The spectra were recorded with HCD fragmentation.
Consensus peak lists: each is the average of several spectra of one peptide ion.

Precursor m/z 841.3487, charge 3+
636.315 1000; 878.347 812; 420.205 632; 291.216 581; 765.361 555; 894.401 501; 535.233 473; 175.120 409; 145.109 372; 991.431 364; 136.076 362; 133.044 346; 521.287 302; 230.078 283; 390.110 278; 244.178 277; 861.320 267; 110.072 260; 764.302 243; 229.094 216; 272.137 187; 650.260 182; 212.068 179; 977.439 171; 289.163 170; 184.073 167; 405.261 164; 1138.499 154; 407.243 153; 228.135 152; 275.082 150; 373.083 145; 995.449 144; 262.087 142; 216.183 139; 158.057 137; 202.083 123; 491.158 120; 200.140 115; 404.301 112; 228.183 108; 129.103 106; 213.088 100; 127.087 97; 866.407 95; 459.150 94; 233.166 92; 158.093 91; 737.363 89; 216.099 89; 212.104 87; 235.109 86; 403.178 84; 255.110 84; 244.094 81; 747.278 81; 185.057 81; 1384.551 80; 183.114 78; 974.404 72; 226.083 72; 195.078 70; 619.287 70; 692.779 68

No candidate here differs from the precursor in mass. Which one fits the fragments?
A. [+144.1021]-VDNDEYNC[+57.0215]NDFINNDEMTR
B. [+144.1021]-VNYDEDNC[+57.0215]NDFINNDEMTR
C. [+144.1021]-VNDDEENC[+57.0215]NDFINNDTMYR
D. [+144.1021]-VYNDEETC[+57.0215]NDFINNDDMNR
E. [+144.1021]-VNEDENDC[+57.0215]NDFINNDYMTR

D

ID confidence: very strong
Assignments:
b4: 636.315
y7: 878.347
y3: 420.205
b5: 765.361
b6: 894.401
y4: 535.233
y1: 175.120
intact tag: 145.109
y8: 991.431
imm Y: 136.076
imm C(cam): 133.044
b3: 521.287
ND internal: 230.078
C[+57.0215]ND internal: 390.110
b1: 244.178
y7-NH3: 861.320
y6: 764.302
NN internal: 229.094
y2-NH3: 272.137
y5: 650.260
b7-H2O: 977.439
y2: 289.163
y9: 1138.499
b2: 407.243
IN internal: 228.135
C[+57.0215]N internal: 275.082
b7: 995.449
TC[+57.0215] internal: 262.087
a1: 216.183
ND-CO internal: 202.083
TC[+57.0215]ND internal: 491.158
IN-CO internal: 200.140
a6: 866.407
NNDD internal: 459.150
y1-NH3: 158.093
a5: 737.363
y3-NH3: 403.178
y6-NH3: 747.278
b10: 1384.551
y8-NH3: 974.404
b4-NH3: 619.287